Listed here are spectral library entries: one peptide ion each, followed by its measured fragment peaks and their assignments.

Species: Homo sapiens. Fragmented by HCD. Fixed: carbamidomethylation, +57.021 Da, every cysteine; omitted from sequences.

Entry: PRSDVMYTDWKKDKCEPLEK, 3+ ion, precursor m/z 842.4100
110.071: 2
129.102: 13 y(1)-H2O
130.086: 6 y(1)-NH3
136.076: 8 Y immonium
138.055: 3
147.113: 9 y(1)
157.061: 12
171.149: 15
175.071: 11
199.144: 6
203.066: 26
215.102: 2
235.143: 2
258.143: 5 y(2)-H2O
274.140: 7
276.154: 3 y(2)
284.124: 2 internal-SDV-H2O
302.134: 85 internal-SDV
355.198: 2
373.207: 8
401.202: 16
486.291: 18 y(4)
573.794: 2 y(9)²⁺
613.969: 5
633.848: 2
637.842: 4 y(10)²⁺
646.993: 8
680.016: 12
681.884: 2
690.887: 2
702.896: 7
703.389: 9
711.901: 74
718.691: 3
730.881: 19 y(11)²⁺
741.371: 2
747.367: 30
764.901: 11
775.364: 5 y(6)
788.398: 11 y(12)²⁺
812.930: 5
813.421: 2
821.936: 8
823.412: 2
833.407: 4
833.937: 5
834.440: 14
834.929: 4
838.916: 32 y(13)²⁺
847.396: 8
856.402: 4
896.932: 6
903.458: 5 y(7)
911.447: 8 y(14)-H2O²⁺
911.948: 10 y(14)-H2O²⁺+i
920.449: 100 y(14)²⁺
960.976: 2
969.983: 57
983.470: 2
1018.488: 6 y(8)
1019.516: 16
1047.999: 4
1077.040: 2
1146.583: 7 y(9)
Estimated confidence: 98%